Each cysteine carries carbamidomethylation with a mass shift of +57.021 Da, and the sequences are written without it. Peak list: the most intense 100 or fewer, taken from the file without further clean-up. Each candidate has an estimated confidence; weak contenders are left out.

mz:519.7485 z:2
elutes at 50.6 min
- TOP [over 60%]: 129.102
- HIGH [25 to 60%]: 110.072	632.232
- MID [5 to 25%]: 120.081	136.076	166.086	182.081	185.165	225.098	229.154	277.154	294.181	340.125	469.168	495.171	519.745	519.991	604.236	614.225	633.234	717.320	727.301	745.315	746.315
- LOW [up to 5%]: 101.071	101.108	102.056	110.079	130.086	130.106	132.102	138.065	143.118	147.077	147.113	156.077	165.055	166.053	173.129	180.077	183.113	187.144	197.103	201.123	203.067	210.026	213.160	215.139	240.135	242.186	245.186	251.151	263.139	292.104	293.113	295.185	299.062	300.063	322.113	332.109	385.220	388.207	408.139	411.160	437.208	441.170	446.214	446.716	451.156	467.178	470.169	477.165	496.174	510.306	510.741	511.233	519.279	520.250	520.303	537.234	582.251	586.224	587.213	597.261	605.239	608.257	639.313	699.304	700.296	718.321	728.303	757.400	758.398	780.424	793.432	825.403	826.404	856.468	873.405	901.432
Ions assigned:
110.072: imm. H
632.232: b5
294.181: y2
745.315: b6
225.098: b2
717.320: a6
604.236: a5
469.168: b4
136.076: imm. Y
120.081: imm. F
727.301: b6-H2O
633.234: b5 13C
166.086: y1
519.745: parent^2+
746.315: b6 13C
614.225: b5-H2O
495.171: internal-SDEY
340.125: b3
277.154: y2-NH3
242.186: internal-IK
332.109: internal-SDE
510.741: parent-H2O^2+
451.156: b4-H2O
718.321: a6 13C
520.250: parent^2+ 13C
901.432: y7
605.239: a5 13C
511.233: parent-NH3^2+
322.113: b3-H2O
408.139: internal-DEY
295.185: y2 13C
728.303: b6-H2O 13C
470.169: b4 13C
101.108: imm. K
197.103: a2
437.208: b7^2+
203.067: internal-SD
441.170: a4
293.113: internal-EY
102.056: imm. E
496.174: internal-SDEY 13C
873.405: b7
Leading candidate: HSDEYIKF (firm)
Modifications: none | Formula: C48H67N11O15 | Theoretical neutral mass: 1037.4818 Da | Matched intensity: 57% | Bond coverage: 7 of 7 | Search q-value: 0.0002 | Protein: Histone deacetylase 2 (HDAC2, Q92769) | Order taken from the database: none

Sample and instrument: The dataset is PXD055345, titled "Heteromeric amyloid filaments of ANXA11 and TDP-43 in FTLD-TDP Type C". The origin of the sample is Homo sapiens. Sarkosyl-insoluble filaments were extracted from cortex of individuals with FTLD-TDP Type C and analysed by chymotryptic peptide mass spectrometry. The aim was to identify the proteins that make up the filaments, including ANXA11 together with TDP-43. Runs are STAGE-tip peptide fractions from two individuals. Digestion protease: chymotrypsin. Acquisition details: instrument Q Exactive Plus, fragmentation HCD.